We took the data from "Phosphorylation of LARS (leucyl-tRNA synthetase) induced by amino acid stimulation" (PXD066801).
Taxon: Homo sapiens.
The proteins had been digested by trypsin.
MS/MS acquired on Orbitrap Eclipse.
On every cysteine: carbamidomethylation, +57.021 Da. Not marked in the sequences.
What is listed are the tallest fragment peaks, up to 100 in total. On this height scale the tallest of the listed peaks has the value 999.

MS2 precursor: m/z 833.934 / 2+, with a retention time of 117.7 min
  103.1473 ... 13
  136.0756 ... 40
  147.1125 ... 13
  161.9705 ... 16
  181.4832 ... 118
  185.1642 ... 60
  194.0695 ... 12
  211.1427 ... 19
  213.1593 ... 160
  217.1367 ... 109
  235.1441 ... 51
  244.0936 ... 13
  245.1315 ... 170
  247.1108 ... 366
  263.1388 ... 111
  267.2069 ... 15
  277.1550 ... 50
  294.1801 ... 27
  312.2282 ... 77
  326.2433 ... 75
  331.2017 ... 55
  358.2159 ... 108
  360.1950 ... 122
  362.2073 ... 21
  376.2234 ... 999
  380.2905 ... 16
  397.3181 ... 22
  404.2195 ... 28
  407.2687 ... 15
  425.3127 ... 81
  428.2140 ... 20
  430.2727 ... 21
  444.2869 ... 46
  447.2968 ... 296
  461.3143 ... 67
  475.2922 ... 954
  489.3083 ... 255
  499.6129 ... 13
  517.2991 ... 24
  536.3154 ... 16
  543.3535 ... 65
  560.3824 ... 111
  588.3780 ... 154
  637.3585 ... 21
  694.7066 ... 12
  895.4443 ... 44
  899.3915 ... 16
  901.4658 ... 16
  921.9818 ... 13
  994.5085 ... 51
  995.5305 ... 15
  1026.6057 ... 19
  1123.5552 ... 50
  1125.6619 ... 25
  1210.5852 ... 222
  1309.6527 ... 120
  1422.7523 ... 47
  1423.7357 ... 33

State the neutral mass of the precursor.
A neutral mass of 1665.853 Da follows from (m/z − 1.00728) × 2.

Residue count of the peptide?
The peptide has 14 residues.

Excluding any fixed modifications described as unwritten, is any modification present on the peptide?
No modifications to list.

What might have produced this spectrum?
MLLVSEVEETEIFK (very high)

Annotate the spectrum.
y1 147.1125
y2 294.1801
y3 407.2687
y4 536.3154
y5 637.3585
y7 895.4443
y8 994.5085
y9 1123.5552
y10 1210.5852
y11 1309.6527
y12 1422.7523
b2 245.1315
b3 358.2159
b8 901.4658
y2-NH3 277.1550
a2 217.1367